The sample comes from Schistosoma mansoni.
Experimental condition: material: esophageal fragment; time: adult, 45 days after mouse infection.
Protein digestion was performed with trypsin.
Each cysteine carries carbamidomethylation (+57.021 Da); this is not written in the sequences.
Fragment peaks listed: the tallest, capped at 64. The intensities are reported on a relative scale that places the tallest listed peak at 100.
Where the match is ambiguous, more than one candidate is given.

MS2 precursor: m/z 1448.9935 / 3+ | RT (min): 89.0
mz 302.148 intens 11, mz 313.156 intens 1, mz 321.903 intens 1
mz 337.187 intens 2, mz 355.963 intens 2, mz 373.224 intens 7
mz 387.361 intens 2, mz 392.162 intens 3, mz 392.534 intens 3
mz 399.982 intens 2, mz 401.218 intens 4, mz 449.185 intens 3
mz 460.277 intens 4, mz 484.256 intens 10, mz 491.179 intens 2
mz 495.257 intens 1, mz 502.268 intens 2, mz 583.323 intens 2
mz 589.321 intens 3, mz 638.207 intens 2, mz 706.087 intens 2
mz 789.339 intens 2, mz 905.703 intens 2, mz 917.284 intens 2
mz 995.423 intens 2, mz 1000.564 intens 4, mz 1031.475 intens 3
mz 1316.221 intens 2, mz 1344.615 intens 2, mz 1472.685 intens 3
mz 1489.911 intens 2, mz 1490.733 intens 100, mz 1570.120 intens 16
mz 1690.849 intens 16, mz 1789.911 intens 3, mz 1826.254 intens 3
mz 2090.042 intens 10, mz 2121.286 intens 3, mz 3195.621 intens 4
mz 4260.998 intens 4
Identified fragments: {"460.277": "y(4)", "589.321": "y(5) +E", "1000.564": "y(9)", "1490.733": "y(13)", "1690.849": "y(15) +TV", "1789.911": "y(16) +V", "302.148": "internal-FGP", "392.162": "internal-PFM[Oxidation]", "401.218": "internal-PGFV", "449.185": "internal-GPFM[Oxidation]", "491.179": "internal-PYDD", "502.268": "internal-PGFVT"}
Sequence: TLAACSSSTDPTCYSGFGPFM[Oxidation]PGFVTVPYDDLNALEAELK
Assignment confidence: 60%
Precursor neutral mass: 4343.959 Da